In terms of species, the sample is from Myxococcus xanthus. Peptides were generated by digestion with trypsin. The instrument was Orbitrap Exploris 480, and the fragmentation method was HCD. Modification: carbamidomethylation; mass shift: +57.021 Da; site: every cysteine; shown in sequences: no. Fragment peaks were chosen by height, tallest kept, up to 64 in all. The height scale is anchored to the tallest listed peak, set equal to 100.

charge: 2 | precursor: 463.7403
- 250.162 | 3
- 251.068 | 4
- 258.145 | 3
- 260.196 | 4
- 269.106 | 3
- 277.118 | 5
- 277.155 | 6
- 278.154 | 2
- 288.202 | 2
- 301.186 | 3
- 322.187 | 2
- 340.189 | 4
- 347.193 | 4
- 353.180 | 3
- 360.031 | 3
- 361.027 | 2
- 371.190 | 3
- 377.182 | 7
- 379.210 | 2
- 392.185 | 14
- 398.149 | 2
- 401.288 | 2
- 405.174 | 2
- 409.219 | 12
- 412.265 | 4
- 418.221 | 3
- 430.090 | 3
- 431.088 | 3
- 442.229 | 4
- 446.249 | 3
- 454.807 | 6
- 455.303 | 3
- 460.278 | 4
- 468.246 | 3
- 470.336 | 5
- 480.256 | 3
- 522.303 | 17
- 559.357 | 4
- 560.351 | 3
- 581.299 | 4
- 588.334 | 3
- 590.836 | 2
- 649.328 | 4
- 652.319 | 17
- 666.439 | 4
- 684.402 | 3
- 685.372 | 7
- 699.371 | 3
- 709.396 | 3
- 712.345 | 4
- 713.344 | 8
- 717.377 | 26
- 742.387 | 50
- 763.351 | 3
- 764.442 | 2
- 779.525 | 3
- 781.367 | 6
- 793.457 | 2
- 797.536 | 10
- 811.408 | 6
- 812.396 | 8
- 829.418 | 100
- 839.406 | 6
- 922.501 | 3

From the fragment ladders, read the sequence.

A neutral mass of 925.466 Da follows from the precursor at m/z 463.7403 with charge 2+.

y ladder (C-terminus first), start = water + proton (19.018):
y2 322.187: +303.169 = a gap (could be F + R, in either order)
y3 409.219: +87.032 = S
y4 522.303: +113.084 = L/I
y5 685.372: +163.069 = Y
y6 742.387: +57.015 = G
y7 829.418: +87.031 = S
The gap from the last y ion to the whole peptide (MH+) is 97.06, which corresponds to P

Combined: PSGYLS(303.169 Da). These steps give only the mass of each gap. L stands for leucine or isoleucine, which have the same mass.

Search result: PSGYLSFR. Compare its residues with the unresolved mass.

FR accounts for the 303.169 gap (calc. 303.170).
Whole peptide: calculated 925.466 Da, measured 925.466.

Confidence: near certain
Fragment ions: y2 = 322.187 | y3 = 409.219 | y4 = 522.303 | y5 = 685.372 | y6 = 742.387 | y7 = 829.418 | b4 = 405.174 | y7-H2O = 811.408 | y7-NH3 = 812.396 | a4 = 377.182 | internal YL = 277.155